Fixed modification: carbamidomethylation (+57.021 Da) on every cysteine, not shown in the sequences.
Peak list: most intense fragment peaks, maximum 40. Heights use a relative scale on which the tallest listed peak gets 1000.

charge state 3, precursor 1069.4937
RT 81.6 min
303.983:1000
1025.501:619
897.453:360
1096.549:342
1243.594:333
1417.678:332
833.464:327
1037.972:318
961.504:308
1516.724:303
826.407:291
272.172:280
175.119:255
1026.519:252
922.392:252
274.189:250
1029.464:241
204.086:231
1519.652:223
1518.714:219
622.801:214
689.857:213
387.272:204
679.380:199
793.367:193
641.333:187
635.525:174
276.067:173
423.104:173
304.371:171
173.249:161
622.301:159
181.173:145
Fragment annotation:
175.119 y1
274.189 y2
276.067 internal CD
387.272 y3
423.104 internal CDM[Oxidation]
622.301 y11++
622.801 y11++ isotope
679.380 y5
826.407 y6
897.453 y7
1096.549 y10
1243.594 y11
1417.678 b14
Rank 1: ESTFGYVHGVSGPVVTACDM[Oxidation]AGAAM[Oxidation]YELVR 0.90
Modifications: oxidation on M20 and oxidation on M25 | Precursor mass error: +2.3 ppm | Share of listed intensity explained: 36% | Bond coverage: 9 of 29 | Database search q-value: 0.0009 | Protein: V-type proton ATPase catalytic subunit A (ATP6V1A, P31404) | Measured neutral mass: 3205.459 Da | Residues whose order the peaks leave open: E1-V14, V15-D19, A21-A23, Y26-E27

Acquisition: Organism of origin: Bos taurus. The sample: material: hypothalamic arcuate nucleus. Digest: trypsin. Mass spectrometer Q Exactive HF, fragmentation HCD.